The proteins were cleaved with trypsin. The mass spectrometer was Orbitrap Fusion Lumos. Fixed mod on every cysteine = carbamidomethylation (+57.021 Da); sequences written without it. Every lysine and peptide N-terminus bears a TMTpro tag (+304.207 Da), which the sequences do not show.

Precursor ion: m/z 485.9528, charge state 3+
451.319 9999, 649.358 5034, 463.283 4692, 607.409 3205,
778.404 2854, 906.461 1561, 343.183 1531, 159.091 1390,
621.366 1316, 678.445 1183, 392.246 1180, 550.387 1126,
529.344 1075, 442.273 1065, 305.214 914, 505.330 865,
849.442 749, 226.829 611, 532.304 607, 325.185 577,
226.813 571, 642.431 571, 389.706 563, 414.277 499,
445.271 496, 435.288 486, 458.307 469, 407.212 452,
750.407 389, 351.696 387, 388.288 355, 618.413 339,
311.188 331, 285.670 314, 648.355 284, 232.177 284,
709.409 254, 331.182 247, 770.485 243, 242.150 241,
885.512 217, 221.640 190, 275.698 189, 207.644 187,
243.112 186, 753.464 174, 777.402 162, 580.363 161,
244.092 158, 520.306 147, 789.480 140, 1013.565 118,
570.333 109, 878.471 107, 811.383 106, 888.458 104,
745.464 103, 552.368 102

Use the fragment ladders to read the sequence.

A neutral mass of 1454.837 Da follows from the precursor at m/z 485.9528 with charge 3+.

Start at 19.018 (water plus a proton) and follow the y series from the C-terminus:
y1 451.319: +432.301 = K(+304.21)
y2 550.387: +99.068 = V
y3 607.409: +57.022 = G
y4 678.445: +71.036 = A
Intact peptide (MH+) less the final y ion: 777.40 = a gap, left open

b ions read from the N-terminal end; the starting point is a proton (1.007):
b1 392.246: +391.239 = S with the terminal +304.21
b2 463.283: +71.037 = A
b3 649.358: +186.075 = W
b4 778.404: +129.046 = E
b5 849.442: +71.038 = A
b6 906.461: +57.019 = G
From the last b ion to the whole peptide (MH+ - H2O): 531.37 = a gap that may be K(+304.21) + V (this step gives no order)

The match is SAWEAGVK (calculated mass 1454.838 Da).

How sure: 99%
Peak assignments: 451.319 [y(1)] | 550.387 [y(2)] | 275.698 [y(2)++] | 607.409 [y(3)] | 678.445 [y(4)] | 392.246 [b(1)] | 463.283 [b(2)] | 649.358 [b(3)] | 778.404 [b(4)] | 849.442 [b(5)] | 906.461 [b(6)] | 789.480 [y(5)-H2O] | 445.271 [b(2)-H2O] | 888.458 [b(6)-H2O] | 435.288 [a(2)] | 621.366 [a(3)] | 750.407 [a(4)] | 878.471 [a(6)] | 159.091 [immonium W] | 305.214 [whole tag]